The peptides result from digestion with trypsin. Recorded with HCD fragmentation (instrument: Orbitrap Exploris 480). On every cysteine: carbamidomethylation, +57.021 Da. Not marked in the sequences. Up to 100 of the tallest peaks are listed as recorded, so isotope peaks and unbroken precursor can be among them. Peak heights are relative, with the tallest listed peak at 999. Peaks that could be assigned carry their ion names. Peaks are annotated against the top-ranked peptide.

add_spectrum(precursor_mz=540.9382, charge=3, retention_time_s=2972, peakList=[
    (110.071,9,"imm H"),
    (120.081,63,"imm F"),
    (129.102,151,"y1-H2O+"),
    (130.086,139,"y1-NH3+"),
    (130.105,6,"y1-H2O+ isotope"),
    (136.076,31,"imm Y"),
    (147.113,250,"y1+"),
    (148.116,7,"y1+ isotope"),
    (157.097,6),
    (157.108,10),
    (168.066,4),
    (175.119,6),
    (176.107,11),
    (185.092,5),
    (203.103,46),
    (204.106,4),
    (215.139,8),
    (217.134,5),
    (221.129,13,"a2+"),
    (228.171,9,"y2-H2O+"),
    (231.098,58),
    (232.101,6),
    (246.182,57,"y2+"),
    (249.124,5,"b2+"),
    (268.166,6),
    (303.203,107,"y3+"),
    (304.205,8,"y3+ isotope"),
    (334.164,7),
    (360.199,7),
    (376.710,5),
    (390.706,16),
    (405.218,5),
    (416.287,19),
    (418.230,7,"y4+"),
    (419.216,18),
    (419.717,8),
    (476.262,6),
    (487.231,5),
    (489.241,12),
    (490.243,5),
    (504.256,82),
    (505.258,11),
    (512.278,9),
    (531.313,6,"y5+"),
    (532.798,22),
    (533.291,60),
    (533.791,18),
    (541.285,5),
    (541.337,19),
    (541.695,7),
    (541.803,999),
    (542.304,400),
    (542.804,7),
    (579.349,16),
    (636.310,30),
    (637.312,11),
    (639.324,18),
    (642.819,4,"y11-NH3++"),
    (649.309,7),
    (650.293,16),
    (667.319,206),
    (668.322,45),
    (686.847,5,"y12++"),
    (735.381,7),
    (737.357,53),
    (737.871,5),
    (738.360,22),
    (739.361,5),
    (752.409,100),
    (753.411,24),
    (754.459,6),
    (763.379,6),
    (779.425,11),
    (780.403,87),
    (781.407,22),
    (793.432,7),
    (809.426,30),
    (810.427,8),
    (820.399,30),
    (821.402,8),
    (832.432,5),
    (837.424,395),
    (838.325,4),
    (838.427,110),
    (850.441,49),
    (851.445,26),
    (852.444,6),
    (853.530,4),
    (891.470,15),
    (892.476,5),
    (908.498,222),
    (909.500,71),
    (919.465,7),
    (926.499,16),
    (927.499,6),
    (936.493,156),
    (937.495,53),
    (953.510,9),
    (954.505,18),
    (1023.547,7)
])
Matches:
  FTAQQHVYDIN(+0.98)GVK (confidence 99%)
Elemental formula: C73H109N19O23; Bond coverage: 6 of 13; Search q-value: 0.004